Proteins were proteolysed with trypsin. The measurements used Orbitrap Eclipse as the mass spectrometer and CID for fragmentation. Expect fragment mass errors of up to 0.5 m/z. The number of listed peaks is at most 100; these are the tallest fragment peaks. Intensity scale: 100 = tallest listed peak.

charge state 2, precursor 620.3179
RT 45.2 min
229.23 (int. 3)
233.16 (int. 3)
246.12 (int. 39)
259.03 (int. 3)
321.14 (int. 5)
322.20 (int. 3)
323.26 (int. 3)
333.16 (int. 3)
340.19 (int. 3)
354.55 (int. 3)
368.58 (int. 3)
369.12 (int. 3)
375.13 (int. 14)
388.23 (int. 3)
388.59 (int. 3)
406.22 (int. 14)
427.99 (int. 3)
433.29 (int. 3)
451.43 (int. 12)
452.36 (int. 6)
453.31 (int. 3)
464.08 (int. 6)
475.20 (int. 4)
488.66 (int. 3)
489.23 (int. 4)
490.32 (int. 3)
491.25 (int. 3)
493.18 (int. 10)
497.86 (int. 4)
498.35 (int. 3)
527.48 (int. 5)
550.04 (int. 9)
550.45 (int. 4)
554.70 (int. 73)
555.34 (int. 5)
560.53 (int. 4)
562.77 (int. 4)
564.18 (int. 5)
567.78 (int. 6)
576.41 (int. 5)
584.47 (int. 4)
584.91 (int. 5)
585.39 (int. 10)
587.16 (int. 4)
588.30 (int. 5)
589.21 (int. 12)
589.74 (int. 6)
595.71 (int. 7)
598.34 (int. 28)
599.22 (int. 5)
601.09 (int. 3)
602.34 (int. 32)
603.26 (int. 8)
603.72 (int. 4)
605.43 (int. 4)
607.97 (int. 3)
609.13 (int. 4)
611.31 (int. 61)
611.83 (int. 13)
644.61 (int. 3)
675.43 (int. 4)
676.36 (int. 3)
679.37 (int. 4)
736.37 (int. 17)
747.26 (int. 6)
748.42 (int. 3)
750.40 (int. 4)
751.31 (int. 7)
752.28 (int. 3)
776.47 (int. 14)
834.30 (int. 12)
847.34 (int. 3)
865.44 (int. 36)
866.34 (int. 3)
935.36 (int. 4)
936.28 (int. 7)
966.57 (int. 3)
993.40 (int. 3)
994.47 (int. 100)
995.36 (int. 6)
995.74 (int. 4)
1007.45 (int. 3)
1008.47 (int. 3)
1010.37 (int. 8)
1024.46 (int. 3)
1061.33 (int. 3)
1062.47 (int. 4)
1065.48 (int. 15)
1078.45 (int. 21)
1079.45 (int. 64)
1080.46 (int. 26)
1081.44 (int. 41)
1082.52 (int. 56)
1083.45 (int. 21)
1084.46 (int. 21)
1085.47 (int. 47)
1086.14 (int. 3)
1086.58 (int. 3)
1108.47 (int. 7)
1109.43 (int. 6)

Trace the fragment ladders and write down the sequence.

Precursor (2+) at m/z 620.3179: neutral mass 1238.621 Da.

The y series goes from the C-terminus, and its starting value is water plus a proton (19.018):
y2 246.12: +227.10 = tentatively A + R, or L/I + N, or Q + V, order unknown
y3 375.13: +129.01 = E
y ion 747.26: +372.13 = perhaps W + W
y ion 834.30: +87.04 = S
Taking the last y ion from MH+ leaves 405.33 = T with the terminal +304.21

In the b series, reading runs from the N-terminus and begins at a proton (1.007):
b1 406.22: +405.21 = T with the terminal +304.21
b2 493.18: +86.96 = S
b4 736.37: +243.19 = tentatively D + Q, or E + N, or G + W, or R + S, order unknown
b5 865.44: +129.07 = E
b6 994.47: +129.03 = E
b7 1065.48: +71.01 = A
Taking water and the last b ion from MH+ leaves 156.14 = R

Reading, N- to C-terminus: (+304.21)-TS<gap 243.19>EEAR (unresolved stretches are given as masses).

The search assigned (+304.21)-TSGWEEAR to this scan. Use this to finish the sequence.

GW weighs 243.101, for the gap of 243.19.
The peptide's calculated mass is 1238.622 Da.

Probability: 99%
Matched peaks:
y2: 246.12
y3: 375.13
y6: 747.26
y7: 834.30
b1: 406.22
b2: 493.18
b4: 736.37
b5: 865.44
b6: 994.47
b7: 1065.48
b2-H2O: 475.20
b5-H2O: 847.34
precursor-H2O++: 611.31
y6 isotope: 748.42
b5 isotope: 866.34
b6 isotope: 995.36